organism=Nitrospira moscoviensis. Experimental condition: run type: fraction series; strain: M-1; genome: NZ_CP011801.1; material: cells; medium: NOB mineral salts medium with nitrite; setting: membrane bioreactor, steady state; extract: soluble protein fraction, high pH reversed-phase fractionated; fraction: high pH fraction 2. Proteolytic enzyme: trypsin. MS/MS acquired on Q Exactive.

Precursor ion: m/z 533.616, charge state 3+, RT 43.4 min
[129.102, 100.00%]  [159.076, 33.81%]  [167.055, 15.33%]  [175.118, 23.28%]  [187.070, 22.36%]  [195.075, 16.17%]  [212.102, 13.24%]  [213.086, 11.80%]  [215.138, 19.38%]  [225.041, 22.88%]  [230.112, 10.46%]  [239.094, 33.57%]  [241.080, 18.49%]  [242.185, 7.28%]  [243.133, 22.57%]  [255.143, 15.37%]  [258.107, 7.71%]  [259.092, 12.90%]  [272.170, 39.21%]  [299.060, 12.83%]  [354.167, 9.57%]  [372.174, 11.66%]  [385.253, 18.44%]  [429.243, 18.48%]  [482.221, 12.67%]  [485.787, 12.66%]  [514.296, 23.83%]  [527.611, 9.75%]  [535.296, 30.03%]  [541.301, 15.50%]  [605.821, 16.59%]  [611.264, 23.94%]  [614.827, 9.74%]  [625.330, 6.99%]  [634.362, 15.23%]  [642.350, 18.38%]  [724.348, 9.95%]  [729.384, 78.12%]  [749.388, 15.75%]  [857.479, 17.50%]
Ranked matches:
  QELEELKSQEIPR	almost certain
Modifications: none
Bond coverage: 10 of 12
Source protein: Putative Tol-Pal system protein YbgF (Modular protein) (NITMOv2_3694, A0A0K2GGL8)
Position in protein: 69-81
Protein's organism: Nitrospira moscoviensis
Stretches of unproven order: Q1-E2
Labelled peaks:
y1: 175.118
internal EL-CO: 215.138
a2: 230.112
b2-NH3: 241.080
internal LK: 242.185
internal EL: 243.133
y2-NH3: 255.143
b2: 258.107
internal EE: 259.092
y2: 272.170
b3-NH3: 354.167
internal ELE: 372.174
y3: 385.253
y7²⁺: 429.243
b4-H2O: 482.221
y8²⁺: 485.787
y4: 514.296
p-H2O³⁺: 527.611
y9-H2O²⁺: 541.301
y10-H2O²⁺: 605.821
b5-H2O: 611.264
y10²⁺: 614.827
y5-NH3: 625.330
y5: 642.350
b6-H2O: 724.348
y6: 729.384
y7: 857.479